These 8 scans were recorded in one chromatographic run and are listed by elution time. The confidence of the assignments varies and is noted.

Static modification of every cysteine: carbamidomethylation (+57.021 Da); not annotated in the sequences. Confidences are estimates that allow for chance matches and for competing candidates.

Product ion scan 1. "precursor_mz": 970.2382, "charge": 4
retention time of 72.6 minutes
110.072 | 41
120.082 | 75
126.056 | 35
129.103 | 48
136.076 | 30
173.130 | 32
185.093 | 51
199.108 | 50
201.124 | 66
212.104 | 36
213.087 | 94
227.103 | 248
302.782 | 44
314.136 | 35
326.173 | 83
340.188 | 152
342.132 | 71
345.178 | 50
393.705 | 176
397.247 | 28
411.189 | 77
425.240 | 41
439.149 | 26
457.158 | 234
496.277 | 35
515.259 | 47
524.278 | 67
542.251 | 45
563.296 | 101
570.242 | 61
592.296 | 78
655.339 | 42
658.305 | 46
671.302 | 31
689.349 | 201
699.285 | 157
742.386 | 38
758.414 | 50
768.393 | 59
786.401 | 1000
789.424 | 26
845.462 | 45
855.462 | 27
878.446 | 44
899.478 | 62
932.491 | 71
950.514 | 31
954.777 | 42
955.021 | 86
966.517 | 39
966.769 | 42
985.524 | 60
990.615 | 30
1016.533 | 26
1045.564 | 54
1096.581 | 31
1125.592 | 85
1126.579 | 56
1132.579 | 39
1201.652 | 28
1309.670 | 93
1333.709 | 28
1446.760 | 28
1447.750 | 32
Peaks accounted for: [(592.296, "y_6"), (689.349, "y_7 +P"), (345.178, "y_7^2"), (786.401, "y_8 +P"), (393.705, "y_8^2"), (899.478, "y_9 +L"), (1125.592, "y_11 +PE"), (563.296, "y_11^2"), (1309.670, "y_13 +PS"), (655.339, "y_13^2"), (985.524, "b_9"), (1446.760, "b_13"), (129.103, "y_1-18"), (768.393, "y_8-18"), (173.130, "int(SI-28)"), (185.093, "int(PS)"), (199.108, "int(EP-28)"), (201.124, "int(SI)"), (212.104, "int(NP)"), (213.087, "int(PD)"), (227.103, "int(EP)"), (314.136, "int(EPS)"), (326.173, "int(PDL)"), (340.188, "int(IEP)"), (342.132, "int(PDE)"), (411.189, "int(EPSP)"), (425.240, "int(PDLV)"), (457.158, "int(PDED)"), (570.242, "int(PDEDI)"), (699.285, "int(PDEDIE)"), (120.082, "immonium F")]
Match: GKEIDLESIFSLNPDLVPDEDIEPSPELPPPSSSSK
Probability: 45%
Other candidates: GKEIDLESIFSLNPDLVPDEDIEPSPEIPPPSSSSK (45%)
The I/L forms fit the peaks equally well.

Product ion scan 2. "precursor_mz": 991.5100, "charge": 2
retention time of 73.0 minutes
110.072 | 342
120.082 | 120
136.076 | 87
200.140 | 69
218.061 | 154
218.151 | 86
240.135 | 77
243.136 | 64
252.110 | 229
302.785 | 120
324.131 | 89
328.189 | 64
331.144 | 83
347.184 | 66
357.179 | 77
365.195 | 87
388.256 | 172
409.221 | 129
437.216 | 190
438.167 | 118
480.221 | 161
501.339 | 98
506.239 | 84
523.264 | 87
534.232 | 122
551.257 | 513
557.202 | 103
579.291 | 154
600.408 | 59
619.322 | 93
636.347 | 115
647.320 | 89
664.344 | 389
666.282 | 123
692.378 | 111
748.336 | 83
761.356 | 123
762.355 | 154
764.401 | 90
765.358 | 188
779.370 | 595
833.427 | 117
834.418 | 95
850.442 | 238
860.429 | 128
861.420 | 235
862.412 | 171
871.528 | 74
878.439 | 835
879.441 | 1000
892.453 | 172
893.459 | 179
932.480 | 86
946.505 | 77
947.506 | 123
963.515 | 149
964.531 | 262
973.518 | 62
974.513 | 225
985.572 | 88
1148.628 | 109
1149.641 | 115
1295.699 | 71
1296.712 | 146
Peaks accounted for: [(218.151, "y_2 +AK"), (388.256, "y_4 +GL"), (501.339, "y_5 +I"), (600.408, "y_6 +V"), (871.528, "y_9 +GVD"), (985.572, "y_10 +N"), (1148.628, "y_11 +Y"), (1295.699, "y_12 +F"), (218.061, "b_2 +GC"), (331.144, "b_3 +L"), (200.140, "y_2-18"), (557.202, "b_5-17"), (120.082, "immonium F"), (136.076, "immonium Y"), (1149.641, "y_11 M+1")]
Match: GCLENLFYNGVDVIGLAK
Probability: 90%
Molecular formula: C89H140N22O27S | Calculated monoisotopic mass: 1980.9979 Da | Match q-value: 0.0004 | Protein match: Contactin associated protein family member 4 (Cntnap4, A0ABK0L7V6) | Order taken from the database: G1-C2, E4-L6, G10-D12, G15-L16, A17-K18

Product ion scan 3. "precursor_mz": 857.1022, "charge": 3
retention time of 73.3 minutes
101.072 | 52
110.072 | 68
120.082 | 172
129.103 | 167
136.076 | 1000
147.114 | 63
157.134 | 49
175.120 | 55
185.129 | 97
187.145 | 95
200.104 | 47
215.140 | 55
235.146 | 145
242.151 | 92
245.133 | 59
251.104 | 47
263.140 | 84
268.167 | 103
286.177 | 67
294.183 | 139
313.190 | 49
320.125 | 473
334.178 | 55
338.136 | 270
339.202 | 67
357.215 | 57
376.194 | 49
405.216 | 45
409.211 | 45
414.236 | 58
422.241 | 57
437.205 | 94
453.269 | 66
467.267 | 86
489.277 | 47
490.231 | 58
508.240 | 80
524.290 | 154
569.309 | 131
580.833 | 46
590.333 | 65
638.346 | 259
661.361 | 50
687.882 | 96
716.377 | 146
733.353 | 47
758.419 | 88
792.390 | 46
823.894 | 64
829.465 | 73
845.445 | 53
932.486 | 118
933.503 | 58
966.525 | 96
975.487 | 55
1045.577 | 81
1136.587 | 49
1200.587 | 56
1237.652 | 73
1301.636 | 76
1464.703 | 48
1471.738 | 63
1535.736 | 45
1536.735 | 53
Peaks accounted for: [(147.114, "y_1 +K"), (294.183, "y_2 +F"), (422.241, "y_3 +Q"), (569.309, "y_4 +F"), (716.377, "y_5 +F"), (829.465, "y_6 +L"), (966.525, "y_7 +H"), (1200.587, "y_9 +SM[Oxidation]"), (1301.636, "y_10 +T"), (1464.703, "y_11 +Y"), (1535.736, "y_12 +A"), (338.136, "b_3 +SSY"), (437.205, "b_4 +V"), (508.240, "b_5 +A"), (129.103, "y_1-18"), (405.216, "y_3-17"), (1136.587, "y_9-64"), (1471.738, "y_12-64"), (823.894, "y_13-17^2"), (320.125, "b_3-18"), (490.231, "b_5-18"), (409.211, "a_4"), (157.134, "int(AL-28)"), (185.129, "int(AL)"), (187.145, "int(TL-28)"), (200.104, "int(QA)"), (215.140, "int(TL)"), (235.146, "int(YV-28)"), (242.151, "int(LQ)"), (251.104, "int(SY)"), (263.140, "int(YV)"), (268.167, "int(LAT-18)"), (286.177, "int(LAT)"), (313.190, "int(LQA)"), (334.178, "int(YVA)"), (357.215, "int(ALAT)"), (414.236, "int(ATLQ)"), (101.072, "immonium Q"), (110.072, "immonium H"), (120.082, "immonium F"), (136.076, "immonium Y"), (1536.735, "y_12 M+1")]
Match: SSYVALATLQAYTSM[Oxidation]HLFFQFK
Probability: 99%
Molecular formula: C121H177N27O33S | Calculated monoisotopic mass: 2568.2723 Da | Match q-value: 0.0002 | Order taken from the database: S1-Y3, L6-Q10, S14-M15

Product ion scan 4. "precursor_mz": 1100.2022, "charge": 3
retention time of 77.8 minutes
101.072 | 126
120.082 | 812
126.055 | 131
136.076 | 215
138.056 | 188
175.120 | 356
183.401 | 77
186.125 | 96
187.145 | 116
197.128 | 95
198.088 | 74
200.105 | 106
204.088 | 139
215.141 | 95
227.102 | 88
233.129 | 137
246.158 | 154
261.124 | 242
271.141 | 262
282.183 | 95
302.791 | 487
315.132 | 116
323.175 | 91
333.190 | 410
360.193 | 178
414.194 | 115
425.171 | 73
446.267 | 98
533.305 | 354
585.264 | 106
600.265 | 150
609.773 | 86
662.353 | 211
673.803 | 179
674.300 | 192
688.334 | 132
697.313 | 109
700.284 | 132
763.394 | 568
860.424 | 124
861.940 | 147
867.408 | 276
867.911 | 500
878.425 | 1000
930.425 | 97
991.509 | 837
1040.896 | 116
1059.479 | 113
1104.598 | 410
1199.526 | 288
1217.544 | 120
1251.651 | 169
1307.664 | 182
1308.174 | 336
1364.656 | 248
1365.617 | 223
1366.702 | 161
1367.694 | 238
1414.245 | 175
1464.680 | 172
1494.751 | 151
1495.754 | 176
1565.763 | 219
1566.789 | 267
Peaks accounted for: [(175.120, "y_1 +R"), (246.158, "y_2 +A"), (333.190, "y_3 +S"), (446.267, "y_4 +L"), (533.305, "y_5 +S"), (662.353, "y_6 +E"), (763.394, "y_7 +T"), (878.425, "y_8 +D"), (991.509, "y_9 +L"), (1104.598, "y_10 +L"), (1251.651, "y_11 +F"), (1366.702, "y_12 +D"), (1494.751, "y_13 +Q"), (1565.763, "y_14 +A"), (261.124, "b_2 +YP"), (360.193, "b_3 +V"), (930.425, "b_8"), (1059.479, "b_9 +E"), (1217.544, "b_11 +GT"), (860.424, "y_8-18"), (697.313, "b_6-18"), (1199.526, "b_11-18"), (233.129, "a_2"), (197.128, "int(PV)"), (200.105, "int(AQ)"), (227.102, "int(PE)"), (271.141, "int(VGN)"), (315.132, "int(QEG)"), (700.284, "int(PEESQE)"), (101.072, "immonium Q"), (120.082, "immonium F"), (136.076, "immonium Y"), (1367.694, "y_12 M+1"), (1495.754, "y_13 M+1")]
Match: YPVPEESQEGTFVGNVAQDFLLDTESLSAR
Probability: 99%
Molecular formula: C145H220N36O52 | Calculated monoisotopic mass: 3297.5677 Da | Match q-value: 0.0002 | Order taken from the database: Y1-P2, P4-Q8, G10-T11, F12-V16

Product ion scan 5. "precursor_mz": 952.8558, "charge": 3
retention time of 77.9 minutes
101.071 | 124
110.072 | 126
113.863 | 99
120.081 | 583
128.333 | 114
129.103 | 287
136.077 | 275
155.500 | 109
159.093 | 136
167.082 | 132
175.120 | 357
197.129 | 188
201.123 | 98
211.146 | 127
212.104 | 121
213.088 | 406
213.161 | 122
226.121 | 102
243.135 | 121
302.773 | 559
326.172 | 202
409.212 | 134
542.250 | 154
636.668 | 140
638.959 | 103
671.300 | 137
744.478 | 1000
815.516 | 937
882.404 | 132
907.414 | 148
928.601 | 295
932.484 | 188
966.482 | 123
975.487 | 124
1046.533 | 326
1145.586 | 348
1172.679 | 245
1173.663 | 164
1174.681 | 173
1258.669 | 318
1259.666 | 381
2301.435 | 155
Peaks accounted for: [(175.120, "y_1 +R"), (744.478, "y_6"), (815.516, "y_7 +A"), (928.601, "y_8 +L"), (1172.679, "y_10 +DE"), (975.487, "b_9"), (1046.533, "b_10 +A"), (1145.586, "b_11 +V"), (1258.669, "b_12 +L"), (226.121, "b_2-18"), (197.129, "int(PV)"), (201.123, "int(LS)"), (211.146, "int(LP)"), (213.088, "int(DP)"), (213.161, "int(VL)"), (243.135, "int(EL)"), (326.172, "int(LPD)"), (542.250, "int(PDLTD)"), (120.081, "immonium F"), (1259.666, "b_12 M+1")]
Match: KDPAFLSSEAVLPDLTDELAPVFLLR
Probability: 90%
Molecular formula: C132H210N30O40 | Calculated monoisotopic mass: 2855.5321 Da | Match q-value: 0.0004 | Protein match: DnaJ homolog subfamily C member 16 (Dnajc16, Q5FVM7) | Order taken from the database: K1-E9, P13-T16, D17-E18, P21-L25

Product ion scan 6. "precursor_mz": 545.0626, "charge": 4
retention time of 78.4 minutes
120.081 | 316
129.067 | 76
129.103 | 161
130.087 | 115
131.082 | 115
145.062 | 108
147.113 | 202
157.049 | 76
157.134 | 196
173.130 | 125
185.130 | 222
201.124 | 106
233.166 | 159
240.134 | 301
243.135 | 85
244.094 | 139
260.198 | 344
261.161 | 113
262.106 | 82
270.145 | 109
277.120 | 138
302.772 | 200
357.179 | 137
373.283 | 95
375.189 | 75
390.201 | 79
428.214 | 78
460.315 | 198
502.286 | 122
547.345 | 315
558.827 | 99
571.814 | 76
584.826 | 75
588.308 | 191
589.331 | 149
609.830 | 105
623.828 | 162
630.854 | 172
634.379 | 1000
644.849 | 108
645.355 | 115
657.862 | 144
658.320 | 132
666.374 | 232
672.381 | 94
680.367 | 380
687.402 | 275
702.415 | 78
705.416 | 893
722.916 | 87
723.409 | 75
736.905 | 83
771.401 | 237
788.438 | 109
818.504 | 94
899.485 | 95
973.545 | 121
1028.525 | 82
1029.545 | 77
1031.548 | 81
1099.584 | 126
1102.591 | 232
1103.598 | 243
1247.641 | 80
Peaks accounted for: [(147.113, "y_1 +K"), (260.198, "y_2 +L"), (373.283, "y_3 +L"), (460.315, "y_4 +S"), (547.345, "y_5 +S"), (634.379, "y_6 +S"), (705.416, "y_7 +A"), (818.504, "y_8 +L"), (145.062, "b_2 +GS"), (658.320, "b_6"), (771.401, "b_7 +L"), (899.485, "b_8 +K"), (1028.525, "b_9 +E"), (588.308, "b_10^2 +F"), (644.849, "b_11^2 +L"), (680.367, "b_12^2 +A"), (736.905, "b_13^2 +L"), (129.103, "y_1-18"), (130.087, "y_1-17"), (687.402, "y_7-18"), (630.854, "y_12-18^2"), (240.134, "b_3-18"), (157.134, "int(LA-28)"), (173.130, "int(SI-28)"), (185.130, "int(LA)"), (201.124, "int(SI)"), (233.166, "int(FL-28)"), (243.135, "int(IE)"), (244.094, "int(SSS-18)"), (261.161, "int(FL)"), (262.106, "int(SSS)"), (277.120, "int(EF)"), (375.189, "int(SSSL)"), (390.201, "int(EFL)"), (120.081, "immonium F"), (645.355, "b_11^2 M+1")]
Match: GSIEDRLKEFLALASSSLLK
Probability: 99%
Molecular formula: C97H165N25O31 | Calculated monoisotopic mass: 2176.2103 Da | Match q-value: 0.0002 | Order taken from the database: G1-S2, I3-R6

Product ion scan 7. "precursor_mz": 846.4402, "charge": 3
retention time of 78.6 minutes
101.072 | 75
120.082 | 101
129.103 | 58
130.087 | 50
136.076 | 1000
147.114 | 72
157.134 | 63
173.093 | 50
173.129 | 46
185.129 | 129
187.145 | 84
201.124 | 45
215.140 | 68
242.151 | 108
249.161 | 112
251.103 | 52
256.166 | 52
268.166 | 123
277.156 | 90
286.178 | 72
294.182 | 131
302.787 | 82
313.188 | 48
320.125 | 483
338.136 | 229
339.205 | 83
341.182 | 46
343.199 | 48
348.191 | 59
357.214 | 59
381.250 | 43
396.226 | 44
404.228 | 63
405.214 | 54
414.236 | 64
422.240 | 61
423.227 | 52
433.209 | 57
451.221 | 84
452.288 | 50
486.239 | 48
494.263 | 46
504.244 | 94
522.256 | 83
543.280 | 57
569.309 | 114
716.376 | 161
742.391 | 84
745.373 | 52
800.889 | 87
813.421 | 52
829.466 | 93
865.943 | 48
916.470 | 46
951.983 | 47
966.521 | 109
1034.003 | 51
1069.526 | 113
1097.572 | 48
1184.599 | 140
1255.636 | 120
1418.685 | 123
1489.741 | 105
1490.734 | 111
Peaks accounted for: [(147.114, "y_1 +K"), (294.182, "y_2 +F"), (422.240, "y_3 +Q"), (569.309, "y_4 +F"), (716.376, "y_5 +F"), (829.466, "y_6 +L"), (966.521, "y_7 +H"), (1097.572, "y_8 +M"), (1184.599, "y_9 +S"), (1255.636, "y_10 +A"), (1418.685, "y_11 +Y"), (1489.741, "y_12 +A"), (745.373, "y_12^2"), (865.943, "y_14^2 +LQ"), (916.470, "y_15^2 +T"), (951.983, "y_16^2 +A"), (338.136, "b_3 +SSY"), (451.221, "b_4 +L"), (522.256, "b_5 +A"), (129.103, "y_1-18"), (130.087, "y_1-17"), (277.156, "y_2-17"), (404.228, "y_3-18"), (405.214, "y_3-17"), (800.889, "y_13-17^2"), (320.125, "b_3-18"), (433.209, "b_4-18"), (504.244, "b_5-18"), (423.227, "a_4"), (494.263, "a_5"), (157.134, "int(LA-28)"), (173.093, "int(AT)"), (185.129, "int(LA)"), (187.145, "int(TL-28)"), (215.140, "int(TL)"), (242.151, "int(LQ)"), (251.103, "int(SY)"), (256.166, "int(ALA)"), (268.166, "int(LAT-18)"), (286.178, "int(LAT)"), (313.188, "int(LQA)"), (343.199, "int(TLQ)"), (348.191, "int(YLA)"), (357.214, "int(ALAT)"), (414.236, "int(ATLQ)"), (101.072, "immonium Q"), (120.082, "immonium F"), (136.076, "immonium Y"), (1490.734, "y_12 M+1")]
Match: SSYLALATLQAYASMHLFFQFK
Probability: 99%
Molecular formula: C121H177N27O31S | Calculated monoisotopic mass: 2536.2825 Da | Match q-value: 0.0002 | Order taken from the database: S1-Y3, L9-Q10

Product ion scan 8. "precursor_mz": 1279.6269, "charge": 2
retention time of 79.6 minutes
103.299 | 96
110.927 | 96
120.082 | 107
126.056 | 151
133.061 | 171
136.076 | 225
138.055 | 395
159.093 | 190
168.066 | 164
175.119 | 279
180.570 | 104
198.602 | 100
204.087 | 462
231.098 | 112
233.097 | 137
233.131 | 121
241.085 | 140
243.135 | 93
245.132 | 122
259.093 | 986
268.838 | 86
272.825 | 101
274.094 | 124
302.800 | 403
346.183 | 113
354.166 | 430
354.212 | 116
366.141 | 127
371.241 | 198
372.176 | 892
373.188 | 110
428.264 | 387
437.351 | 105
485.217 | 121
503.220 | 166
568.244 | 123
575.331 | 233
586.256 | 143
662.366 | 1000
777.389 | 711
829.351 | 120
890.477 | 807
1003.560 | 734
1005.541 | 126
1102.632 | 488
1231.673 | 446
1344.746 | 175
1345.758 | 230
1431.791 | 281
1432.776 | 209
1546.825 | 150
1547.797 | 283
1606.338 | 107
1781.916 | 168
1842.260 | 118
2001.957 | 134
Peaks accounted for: [(175.119, "y_1 +R"), (371.241, "y_3 +PV"), (428.264, "y_4 +G"), (575.331, "y_5 +F"), (662.366, "y_6 +S"), (777.389, "y_7 +D"), (890.477, "y_8 +L"), (1003.560, "y_9 +L"), (1102.632, "y_10 +V"), (1231.673, "y_11 +E"), (1344.746, "y_12 +L"), (1431.791, "y_13 +S"), (1546.825, "y_14 +D"), (259.093, "b_2 +EE"), (372.176, "b_3 +L"), (503.220, "b_4 +M"), (354.212, "y_3-17"), (241.085, "b_2-18"), (354.166, "b_3-18"), (586.256, "b_5-18"), (231.098, "a_2"), (233.097, "int(MT)"), (243.135, "int(EL)"), (245.132, "int(LM)"), (346.183, "int(LMT)"), (120.082, "immonium F"), (1345.758, "y_12 M+1")]
Match: EELMTSSSFDSLEVLLDSFGPVR
Probability: 99%
Molecular formula: C112H176N26O40S | Calculated monoisotopic mass: 2557.2258 Da | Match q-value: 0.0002 | Order taken from the database: T5-F9, P21-V22

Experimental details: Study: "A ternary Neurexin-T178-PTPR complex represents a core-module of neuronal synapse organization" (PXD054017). Organisms in this study: Mus musculus and Rattus norvegicus. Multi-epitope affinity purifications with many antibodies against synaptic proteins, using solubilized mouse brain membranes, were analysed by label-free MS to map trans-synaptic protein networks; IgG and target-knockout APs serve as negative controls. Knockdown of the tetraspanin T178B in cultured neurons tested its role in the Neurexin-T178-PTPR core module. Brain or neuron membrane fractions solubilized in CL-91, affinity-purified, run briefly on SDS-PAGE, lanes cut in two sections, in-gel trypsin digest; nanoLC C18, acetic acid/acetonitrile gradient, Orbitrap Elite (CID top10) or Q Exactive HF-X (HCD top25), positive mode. The digest was prepared with trypsin. The method of fragmentation was HCD.